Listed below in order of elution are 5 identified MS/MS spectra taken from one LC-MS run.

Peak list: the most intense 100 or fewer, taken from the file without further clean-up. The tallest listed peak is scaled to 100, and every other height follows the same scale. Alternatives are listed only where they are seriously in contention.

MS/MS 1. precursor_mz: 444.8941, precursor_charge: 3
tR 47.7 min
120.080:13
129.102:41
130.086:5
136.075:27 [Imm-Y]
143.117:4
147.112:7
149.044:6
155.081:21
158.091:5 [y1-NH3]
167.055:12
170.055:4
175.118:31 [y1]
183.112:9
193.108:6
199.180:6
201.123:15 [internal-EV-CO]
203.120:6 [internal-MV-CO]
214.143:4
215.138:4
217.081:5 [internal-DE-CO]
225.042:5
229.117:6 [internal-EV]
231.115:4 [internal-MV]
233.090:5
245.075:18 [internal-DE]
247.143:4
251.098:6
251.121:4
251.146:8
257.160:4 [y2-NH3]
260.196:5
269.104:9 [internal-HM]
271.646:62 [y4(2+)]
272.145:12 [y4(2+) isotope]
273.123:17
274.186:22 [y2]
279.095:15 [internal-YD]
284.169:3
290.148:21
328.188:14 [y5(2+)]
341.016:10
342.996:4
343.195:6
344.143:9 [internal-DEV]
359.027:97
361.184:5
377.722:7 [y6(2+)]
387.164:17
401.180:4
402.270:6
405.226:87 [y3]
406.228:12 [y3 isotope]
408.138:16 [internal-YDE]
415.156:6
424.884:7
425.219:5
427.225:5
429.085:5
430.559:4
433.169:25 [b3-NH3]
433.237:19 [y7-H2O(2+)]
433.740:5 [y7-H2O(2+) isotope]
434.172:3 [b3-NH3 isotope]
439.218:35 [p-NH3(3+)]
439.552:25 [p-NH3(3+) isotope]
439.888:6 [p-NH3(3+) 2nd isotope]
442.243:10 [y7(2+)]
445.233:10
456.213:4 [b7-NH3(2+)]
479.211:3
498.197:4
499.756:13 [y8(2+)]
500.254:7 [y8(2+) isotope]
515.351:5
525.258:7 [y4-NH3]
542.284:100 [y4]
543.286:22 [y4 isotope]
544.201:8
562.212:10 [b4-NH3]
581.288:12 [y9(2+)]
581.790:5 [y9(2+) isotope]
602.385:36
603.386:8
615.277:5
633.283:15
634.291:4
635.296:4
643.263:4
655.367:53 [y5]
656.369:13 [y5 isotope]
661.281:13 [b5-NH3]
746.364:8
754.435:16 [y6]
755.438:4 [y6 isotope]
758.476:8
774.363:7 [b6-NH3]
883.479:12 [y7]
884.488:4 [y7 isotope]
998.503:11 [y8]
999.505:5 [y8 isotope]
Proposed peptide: (+43.01)-KYDEVLHMVR
Certainty: high
Error: -3.8 ppm; Explained intensity: 61%; Order not fixed by the main ion series: none

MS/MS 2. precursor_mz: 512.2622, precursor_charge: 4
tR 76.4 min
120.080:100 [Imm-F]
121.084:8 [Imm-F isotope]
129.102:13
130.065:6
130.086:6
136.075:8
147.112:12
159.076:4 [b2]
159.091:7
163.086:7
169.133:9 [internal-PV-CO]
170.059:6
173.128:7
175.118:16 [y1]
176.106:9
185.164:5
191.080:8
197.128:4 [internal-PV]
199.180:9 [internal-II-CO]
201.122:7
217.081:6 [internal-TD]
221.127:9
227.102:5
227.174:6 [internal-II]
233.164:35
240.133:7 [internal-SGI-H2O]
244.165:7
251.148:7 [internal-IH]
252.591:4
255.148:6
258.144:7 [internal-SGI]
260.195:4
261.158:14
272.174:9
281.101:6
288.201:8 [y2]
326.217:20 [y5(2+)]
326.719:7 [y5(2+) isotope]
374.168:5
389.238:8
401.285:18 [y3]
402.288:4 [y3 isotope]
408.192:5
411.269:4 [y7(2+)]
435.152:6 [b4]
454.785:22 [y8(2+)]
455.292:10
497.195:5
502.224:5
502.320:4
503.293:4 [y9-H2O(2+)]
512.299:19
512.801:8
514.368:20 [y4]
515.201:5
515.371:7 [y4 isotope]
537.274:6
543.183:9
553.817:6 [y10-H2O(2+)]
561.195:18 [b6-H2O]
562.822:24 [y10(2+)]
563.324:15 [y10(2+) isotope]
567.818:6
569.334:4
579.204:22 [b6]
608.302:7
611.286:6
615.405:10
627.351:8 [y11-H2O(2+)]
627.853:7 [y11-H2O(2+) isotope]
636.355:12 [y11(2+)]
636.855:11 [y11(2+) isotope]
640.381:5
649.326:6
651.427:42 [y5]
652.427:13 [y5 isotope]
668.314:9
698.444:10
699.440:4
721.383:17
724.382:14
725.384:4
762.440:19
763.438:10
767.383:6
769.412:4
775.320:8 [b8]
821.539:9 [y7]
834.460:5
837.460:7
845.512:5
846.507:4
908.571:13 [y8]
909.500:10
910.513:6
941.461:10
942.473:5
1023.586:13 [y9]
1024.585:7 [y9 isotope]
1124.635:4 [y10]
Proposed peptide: TGEM(+15.99)SGPVFTDSGIHIILR
Certainty: high
Error: -2.7 ppm; Explained intensity: 52%; Order not fixed by the main ion series: T1-G2, E3-M4, S5-G6, P7-V8, G13-I14

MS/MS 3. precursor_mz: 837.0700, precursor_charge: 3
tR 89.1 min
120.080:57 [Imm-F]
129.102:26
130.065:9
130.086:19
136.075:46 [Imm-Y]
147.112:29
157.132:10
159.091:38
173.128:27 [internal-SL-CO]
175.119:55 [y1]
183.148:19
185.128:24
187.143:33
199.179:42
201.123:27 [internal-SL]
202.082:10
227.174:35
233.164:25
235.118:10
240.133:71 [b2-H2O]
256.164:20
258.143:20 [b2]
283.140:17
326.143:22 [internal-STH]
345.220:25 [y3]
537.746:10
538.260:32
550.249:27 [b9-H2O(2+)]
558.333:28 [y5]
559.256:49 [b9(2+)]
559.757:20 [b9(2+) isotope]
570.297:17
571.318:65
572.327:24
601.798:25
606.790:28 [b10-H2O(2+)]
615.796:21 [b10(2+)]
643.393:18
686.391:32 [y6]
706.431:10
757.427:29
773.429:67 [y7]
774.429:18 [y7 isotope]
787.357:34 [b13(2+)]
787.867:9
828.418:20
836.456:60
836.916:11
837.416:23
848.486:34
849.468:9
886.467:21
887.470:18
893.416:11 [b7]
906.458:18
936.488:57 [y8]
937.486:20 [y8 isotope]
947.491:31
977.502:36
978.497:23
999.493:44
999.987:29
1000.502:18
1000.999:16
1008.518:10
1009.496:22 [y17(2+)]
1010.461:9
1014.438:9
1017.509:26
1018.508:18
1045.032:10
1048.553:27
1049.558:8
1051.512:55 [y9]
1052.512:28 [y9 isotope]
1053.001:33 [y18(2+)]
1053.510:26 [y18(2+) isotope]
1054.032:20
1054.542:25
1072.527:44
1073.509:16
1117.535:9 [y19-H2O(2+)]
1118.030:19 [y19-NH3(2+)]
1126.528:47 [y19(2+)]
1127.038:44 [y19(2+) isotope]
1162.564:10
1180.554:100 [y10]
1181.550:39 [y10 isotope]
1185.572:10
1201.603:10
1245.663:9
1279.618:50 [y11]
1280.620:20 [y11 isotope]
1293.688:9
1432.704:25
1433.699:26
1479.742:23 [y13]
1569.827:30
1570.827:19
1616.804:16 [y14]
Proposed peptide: (+43.01)-TLFSTHYHSLVEDYSQNVAVR
Certainty: high
Error: -6.0 ppm; Explained intensity: 48%; Order not fixed by the main ion series: T1-L2, T5-Y7, N17-V18, A19-V20

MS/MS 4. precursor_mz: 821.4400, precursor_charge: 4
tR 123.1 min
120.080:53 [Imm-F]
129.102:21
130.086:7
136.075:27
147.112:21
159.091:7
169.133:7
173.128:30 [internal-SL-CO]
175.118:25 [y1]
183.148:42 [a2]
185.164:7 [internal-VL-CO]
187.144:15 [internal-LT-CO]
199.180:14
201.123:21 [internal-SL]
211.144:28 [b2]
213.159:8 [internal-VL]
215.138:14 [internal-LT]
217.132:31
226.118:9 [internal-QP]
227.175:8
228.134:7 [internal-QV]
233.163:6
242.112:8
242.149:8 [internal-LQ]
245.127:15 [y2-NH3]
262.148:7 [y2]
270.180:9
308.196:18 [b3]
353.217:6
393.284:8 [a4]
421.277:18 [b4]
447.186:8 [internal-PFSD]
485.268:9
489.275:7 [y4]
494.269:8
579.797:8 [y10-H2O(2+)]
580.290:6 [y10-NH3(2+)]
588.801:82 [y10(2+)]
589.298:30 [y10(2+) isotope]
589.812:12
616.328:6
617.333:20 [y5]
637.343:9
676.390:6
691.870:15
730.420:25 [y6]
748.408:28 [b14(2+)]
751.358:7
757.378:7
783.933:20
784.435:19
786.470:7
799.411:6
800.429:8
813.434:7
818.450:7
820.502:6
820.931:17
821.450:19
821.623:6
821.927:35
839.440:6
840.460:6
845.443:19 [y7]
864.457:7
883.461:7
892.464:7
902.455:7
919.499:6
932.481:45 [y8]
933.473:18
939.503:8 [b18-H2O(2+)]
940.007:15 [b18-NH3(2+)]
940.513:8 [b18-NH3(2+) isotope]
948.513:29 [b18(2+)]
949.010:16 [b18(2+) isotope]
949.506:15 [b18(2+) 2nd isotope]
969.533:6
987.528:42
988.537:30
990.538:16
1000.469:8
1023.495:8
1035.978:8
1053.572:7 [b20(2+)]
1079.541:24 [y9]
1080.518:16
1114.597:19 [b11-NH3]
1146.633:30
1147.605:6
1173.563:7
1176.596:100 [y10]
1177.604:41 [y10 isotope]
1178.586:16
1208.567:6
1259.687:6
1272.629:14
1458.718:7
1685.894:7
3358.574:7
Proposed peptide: LPPLPSLTSQPHQVLASEPIPFSDLQQVSR with an M+1 precursor
Certainty: fairly high
Explained intensity: 56%; Order not fixed by the main ion series: L1-P2, P5-V14, L15-E18, P19-I20, Q27-V28

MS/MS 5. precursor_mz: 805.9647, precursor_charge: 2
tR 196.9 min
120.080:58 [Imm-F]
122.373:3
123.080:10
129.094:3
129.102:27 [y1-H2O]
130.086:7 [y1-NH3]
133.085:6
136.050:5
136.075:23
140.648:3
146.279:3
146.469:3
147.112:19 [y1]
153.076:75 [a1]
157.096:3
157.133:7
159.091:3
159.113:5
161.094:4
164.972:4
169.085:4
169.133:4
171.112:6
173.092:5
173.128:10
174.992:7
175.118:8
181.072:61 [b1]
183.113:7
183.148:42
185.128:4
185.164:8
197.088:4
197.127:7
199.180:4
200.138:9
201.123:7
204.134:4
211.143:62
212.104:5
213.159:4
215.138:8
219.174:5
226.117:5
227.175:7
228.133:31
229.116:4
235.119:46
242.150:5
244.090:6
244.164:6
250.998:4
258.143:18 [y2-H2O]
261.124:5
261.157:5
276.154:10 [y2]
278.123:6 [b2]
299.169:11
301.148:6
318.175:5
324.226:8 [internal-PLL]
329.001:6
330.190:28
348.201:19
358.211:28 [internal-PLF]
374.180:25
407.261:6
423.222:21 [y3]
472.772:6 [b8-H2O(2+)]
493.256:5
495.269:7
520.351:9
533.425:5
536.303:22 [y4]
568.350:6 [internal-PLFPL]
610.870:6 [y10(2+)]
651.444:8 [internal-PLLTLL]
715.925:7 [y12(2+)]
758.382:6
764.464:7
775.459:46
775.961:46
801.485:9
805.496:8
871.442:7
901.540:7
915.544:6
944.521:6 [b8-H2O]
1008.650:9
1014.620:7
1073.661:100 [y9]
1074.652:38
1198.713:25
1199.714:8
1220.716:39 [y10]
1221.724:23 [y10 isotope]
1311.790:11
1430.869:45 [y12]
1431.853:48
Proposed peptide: (+43.01)-HPLFPLLTLLFEK
Certainty: high
Error: -5.2 ppm; Explained intensity: 41%; Order not fixed by the main ion series: P5-L9

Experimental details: The sample was sourced from Homo sapiens. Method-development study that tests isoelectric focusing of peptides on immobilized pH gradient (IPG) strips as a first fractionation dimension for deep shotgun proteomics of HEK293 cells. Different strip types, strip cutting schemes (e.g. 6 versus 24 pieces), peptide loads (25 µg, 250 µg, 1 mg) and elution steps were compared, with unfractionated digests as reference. Sample details: run type: fraction series; strain: HEK293; material: cells; dose: 1 mg peptide; fraction: 03. The digesting enzyme was trypsin. Fragmentation was done with HCD.